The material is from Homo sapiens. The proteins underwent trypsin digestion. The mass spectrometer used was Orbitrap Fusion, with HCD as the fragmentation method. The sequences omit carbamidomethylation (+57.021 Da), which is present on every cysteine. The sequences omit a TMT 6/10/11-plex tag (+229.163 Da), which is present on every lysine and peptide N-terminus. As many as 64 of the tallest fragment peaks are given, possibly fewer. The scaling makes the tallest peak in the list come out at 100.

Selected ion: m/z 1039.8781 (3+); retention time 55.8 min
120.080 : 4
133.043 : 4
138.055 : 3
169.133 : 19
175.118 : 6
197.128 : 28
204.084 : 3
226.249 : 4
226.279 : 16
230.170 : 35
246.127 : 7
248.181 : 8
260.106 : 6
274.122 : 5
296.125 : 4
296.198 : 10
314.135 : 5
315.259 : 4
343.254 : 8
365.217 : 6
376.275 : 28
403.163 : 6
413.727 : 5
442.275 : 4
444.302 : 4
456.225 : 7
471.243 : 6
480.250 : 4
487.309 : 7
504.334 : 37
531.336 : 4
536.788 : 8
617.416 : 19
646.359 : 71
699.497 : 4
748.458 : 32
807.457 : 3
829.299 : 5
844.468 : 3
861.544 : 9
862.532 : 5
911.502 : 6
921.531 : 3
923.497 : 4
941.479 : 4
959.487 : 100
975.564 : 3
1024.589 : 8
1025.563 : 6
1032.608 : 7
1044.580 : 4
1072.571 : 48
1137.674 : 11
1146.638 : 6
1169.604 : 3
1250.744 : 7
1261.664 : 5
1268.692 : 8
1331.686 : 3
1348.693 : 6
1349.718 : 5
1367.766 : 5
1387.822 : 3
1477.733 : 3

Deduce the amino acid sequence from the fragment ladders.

At charge 3+, a precursor m/z of 1039.8781 gives a neutral mass of 3116.612 Da.

In the y series, reading runs from the C-terminus and begins at water plus a proton (19.018):
y1 376.275: +357.257 = K(+229.16)
y2 504.334: +128.059 = Q
y3 617.416: +113.082 = L/I
y4 748.458: +131.042 = M
y5 861.544: +113.086 = L/I
y7 1032.608: +171.064 = possibly G + N
y8 1146.638: +114.030 = N
y9 1261.664: +115.026 = D
y10 1348.693: +87.029 = S
y11 1477.733: +129.040 = E
Remaining mass between the last y ion and MH+: 1639.89 = a stretch that the mass alone does not identify

Here is the b series, read from the N-terminus and starting from a proton (1.007):
b1 343.254: +342.247 = L/I with the terminal +229.16
b2 444.302: +101.048 = T
b3 531.336: +87.034 = S
b4 646.359: +115.023 = D
b6 844.468: +198.109 = possibly P + T
b7 959.487: +115.019 = D
b8 1072.571: +113.084 = L/I
b10 1268.692: +196.121 = possibly P + V
b11 1367.766: +99.074 = V

Across the two ladders, b 1367.766 to the complement of y 1477.733: 273.13 = possibly C(+57.02) + L/I, or S + W

Partial sequence: LTSD<198.109>DL<196.121>V<273.13>ESDN<171.064>LMLQK. L stands for leucine or isoleucine, which have the same mass.

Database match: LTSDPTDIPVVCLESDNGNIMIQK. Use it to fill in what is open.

PT accounts for the 198.109 gap (calc. 198.100).
PV accounts for the 196.121 gap (calc. 196.121).
C[Carbamidomethyl]L accounts for the 273.13 gap (calc. 273.115).
GN accounts for the 171.064 gap (calc. 171.064).
Calculated mass 3116.614 Da; observed 3116.612 Da.

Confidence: firm, 99%
Peak assignments: y1 = 376.275, y2 = 504.334, y3 = 617.416, y4 = 748.458, y5 = 861.544, y7 = 1032.608, y8 = 1146.638, y9 = 1261.664, y10 = 1348.693, y11 = 1477.733, b1 = 343.254, b2 = 444.302, b3 = 531.336, b4 = 646.359, b6 = 844.468, b7 = 959.487, b8 = 1072.571, b10 = 1268.692, b11 = 1367.766, y2-NH3 = 487.309, y10-NH3 = 1331.686, b7-H2O = 941.479, a1 = 315.259, a8 = 1044.580, internal PV-CO = 169.133, internal PV = 197.128, internal CL-CO = 246.127, internal VC = 260.106, internal CL = 274.122, internal DPT-H2O = 296.125, internal PVV = 296.198, internal DPT = 314.135, internal CLE = 403.163, internal PVVC = 456.225, C(cam) immonium = 133.043, intact tag = 230.170